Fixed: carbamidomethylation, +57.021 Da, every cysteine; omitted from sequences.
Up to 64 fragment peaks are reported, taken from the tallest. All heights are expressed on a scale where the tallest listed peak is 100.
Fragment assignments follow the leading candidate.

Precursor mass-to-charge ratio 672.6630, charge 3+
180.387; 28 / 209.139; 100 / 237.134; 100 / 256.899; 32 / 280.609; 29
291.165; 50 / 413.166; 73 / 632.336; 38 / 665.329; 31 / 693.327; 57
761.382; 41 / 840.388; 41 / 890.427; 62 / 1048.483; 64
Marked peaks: 209.139 = a2, 237.134 = b2, 291.165 = y3, 632.336 = y7, 693.327 = b7, 761.382 = y8, 840.388 = b8, 890.427 = y18^2, 1048.483 = y11
Peptide: HVGDLGNFKTDAEGNAVGSK
ID confidence: 0.90
Modifications: none | Molecular formula: C85H134N26O31 | Calculated monoisotopic mass: 2014.9708 Da | Precursor mass error: -1.8 ppm | Cleavages seen: 7 of 19 | From protein: Superoxide dismutase [Cu-Zn] (ASPBRDRAFT_54311, A0A1L9UL68) | Taxon: Aspergillus brasiliensis | Observed mass: 2014.967 Da | Residues whose order the peaks leave open: H1-V2, G3-N7, T10-A12, G14-V17, G18-K20

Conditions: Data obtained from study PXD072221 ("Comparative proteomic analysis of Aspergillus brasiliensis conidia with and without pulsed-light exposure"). Derived from Aspergillus brasiliensis CBS 101740. Sample details: strain: CBS 101740; material: conidia; treatment: pulsed light; dose: 1.24 J/cm2. The protease here was trypsin. The mass spectrometer was Q Exactive HF.